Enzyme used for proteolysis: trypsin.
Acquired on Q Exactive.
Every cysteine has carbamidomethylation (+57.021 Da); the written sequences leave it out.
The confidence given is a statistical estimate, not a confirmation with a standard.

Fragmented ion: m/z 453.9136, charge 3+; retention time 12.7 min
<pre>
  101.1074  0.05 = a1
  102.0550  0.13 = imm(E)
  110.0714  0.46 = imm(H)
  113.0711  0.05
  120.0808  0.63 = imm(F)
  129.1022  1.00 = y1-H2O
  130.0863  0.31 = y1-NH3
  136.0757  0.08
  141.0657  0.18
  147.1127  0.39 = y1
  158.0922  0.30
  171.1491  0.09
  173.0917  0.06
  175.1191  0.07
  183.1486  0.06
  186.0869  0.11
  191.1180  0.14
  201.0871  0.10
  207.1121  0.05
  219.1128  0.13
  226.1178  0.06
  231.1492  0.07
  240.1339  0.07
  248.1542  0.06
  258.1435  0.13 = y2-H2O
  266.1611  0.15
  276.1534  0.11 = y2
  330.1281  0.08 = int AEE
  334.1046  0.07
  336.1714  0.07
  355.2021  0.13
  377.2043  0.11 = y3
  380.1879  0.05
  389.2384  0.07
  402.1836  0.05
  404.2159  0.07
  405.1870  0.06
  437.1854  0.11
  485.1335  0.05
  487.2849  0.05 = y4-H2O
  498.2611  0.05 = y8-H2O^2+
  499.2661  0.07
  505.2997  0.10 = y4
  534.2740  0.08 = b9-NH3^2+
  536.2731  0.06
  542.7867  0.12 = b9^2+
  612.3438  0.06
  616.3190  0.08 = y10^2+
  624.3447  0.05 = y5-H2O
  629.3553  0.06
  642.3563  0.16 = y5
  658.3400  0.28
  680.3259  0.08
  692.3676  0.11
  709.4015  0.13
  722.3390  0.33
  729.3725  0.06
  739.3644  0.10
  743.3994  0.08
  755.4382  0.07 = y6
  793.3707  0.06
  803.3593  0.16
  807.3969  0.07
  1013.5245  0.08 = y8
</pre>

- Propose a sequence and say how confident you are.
  KFAEEIHKTEK [99%]

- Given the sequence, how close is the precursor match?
  The expected m/z is 453.9137, making the error -0.3 ppm.

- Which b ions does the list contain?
  b9.

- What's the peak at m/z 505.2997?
  The peak at m/z 505.2997 belongs to y4, i.e. the last 4 residues (KTEK), charge 1+.